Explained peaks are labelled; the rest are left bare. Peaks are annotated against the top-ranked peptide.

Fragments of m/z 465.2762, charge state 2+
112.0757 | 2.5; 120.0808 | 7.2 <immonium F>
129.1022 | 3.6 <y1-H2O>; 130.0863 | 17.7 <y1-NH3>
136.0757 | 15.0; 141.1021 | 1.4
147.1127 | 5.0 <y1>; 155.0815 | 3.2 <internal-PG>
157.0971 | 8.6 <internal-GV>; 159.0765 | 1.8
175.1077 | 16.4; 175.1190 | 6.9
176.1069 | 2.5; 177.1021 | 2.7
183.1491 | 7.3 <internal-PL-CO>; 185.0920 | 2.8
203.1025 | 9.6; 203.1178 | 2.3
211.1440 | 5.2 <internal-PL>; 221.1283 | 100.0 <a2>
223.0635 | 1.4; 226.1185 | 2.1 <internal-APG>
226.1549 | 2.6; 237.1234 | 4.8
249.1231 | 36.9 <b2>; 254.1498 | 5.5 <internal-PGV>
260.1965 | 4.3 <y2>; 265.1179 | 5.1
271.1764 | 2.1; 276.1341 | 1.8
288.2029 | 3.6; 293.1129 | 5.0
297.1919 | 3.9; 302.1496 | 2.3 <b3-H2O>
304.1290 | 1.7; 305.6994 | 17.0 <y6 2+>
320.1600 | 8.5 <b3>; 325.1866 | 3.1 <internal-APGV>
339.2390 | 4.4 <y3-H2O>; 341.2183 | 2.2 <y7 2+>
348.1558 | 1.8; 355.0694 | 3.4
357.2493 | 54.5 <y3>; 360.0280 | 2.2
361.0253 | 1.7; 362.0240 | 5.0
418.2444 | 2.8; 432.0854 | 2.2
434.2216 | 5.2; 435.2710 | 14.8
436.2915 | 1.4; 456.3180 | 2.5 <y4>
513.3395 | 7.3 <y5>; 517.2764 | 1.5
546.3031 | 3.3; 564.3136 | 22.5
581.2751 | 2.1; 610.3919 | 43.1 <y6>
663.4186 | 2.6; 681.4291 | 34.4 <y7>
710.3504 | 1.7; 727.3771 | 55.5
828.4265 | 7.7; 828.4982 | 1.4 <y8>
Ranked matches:
#1 TFAPGVPLK	99%
Mods: none; Elemental formula: C45H72N10O11; Error: -0.4 ppm; Share of listed intensity explained: 62%; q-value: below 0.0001; From protein: Aconitate hydratase, mitochondrial (CHLRE_01g042750v5, A0A2K3E7I5); Protein positions: 775-783; Organism: Chlamydomonas reinhardtii

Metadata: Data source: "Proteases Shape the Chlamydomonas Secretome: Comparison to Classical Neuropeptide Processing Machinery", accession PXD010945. The sample comes from Chlamydomonas reinhardtii. The sample: material: soluble secretome of mating gametes; extract: SDS-PAGE gel slice, tryptic digest. The digest was prepared with trypsin. Spectrometer: Orbitrap Fusion.